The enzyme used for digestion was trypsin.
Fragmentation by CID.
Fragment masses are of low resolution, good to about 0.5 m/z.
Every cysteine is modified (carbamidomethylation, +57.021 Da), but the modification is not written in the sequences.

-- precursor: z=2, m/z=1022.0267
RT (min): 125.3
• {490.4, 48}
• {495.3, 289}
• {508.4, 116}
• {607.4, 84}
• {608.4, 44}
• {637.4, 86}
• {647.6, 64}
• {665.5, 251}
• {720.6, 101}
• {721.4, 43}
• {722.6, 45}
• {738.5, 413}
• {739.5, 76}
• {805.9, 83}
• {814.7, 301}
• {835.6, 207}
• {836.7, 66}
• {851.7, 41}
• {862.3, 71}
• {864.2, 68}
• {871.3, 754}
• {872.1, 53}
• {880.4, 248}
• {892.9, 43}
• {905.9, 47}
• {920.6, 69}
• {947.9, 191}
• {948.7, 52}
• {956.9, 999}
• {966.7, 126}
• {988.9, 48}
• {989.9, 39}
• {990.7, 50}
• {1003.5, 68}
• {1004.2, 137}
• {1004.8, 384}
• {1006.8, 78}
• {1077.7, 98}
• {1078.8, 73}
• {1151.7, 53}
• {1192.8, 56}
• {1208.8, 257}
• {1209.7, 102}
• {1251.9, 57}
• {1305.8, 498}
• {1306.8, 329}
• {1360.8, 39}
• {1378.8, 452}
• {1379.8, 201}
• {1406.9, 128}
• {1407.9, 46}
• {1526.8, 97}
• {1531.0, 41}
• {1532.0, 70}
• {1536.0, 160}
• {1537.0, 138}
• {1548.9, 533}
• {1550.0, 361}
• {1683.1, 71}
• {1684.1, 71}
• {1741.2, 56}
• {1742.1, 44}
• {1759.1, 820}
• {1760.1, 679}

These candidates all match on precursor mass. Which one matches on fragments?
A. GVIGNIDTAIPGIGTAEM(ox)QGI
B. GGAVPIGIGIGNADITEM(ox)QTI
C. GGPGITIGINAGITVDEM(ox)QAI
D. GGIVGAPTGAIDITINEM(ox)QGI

B = GGAVPIGIGIGNADITEM(ox)QTI.

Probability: 0.99
Assignments:
- 508.4: y4
- 637.4: y5
- 738.5: y6
- 851.7: y7
- 966.7: y8
- 1151.7: y10
- 1208.8: y11
- 1378.8: y13
- 1548.9: y15
- 1759.1: y17
- 495.3: b6
- 665.5: b8
- 722.6: b9
- 835.6: b10
- 892.9: b11
- 1006.8: b12
- 1077.7: b13
- 1192.8: b14
- 1305.8: b15
- 1406.9: b16
- 1536.0: b17
- 1683.1: b18
- 490.4: y4-H2O
- 720.6: y6-H2O
- 948.7: y8-H2O
- 1360.8: y13-H2O
- 1531.0: y15-H2O
- 1532.0: y15-NH3
- 647.6: b8-H2O
- 739.5: y6 13C
- 836.7: b10 13C
- 1078.8: b13 13C
- 1209.7: y11 13C
- 1306.8: b15 13C
- 1379.8: y13 13C
- 1407.9: b16 13C
- 1537.0: b17 13C
- 1550.0: y15 13C
- 1684.1: b18 13C
- 1760.1: y17 13C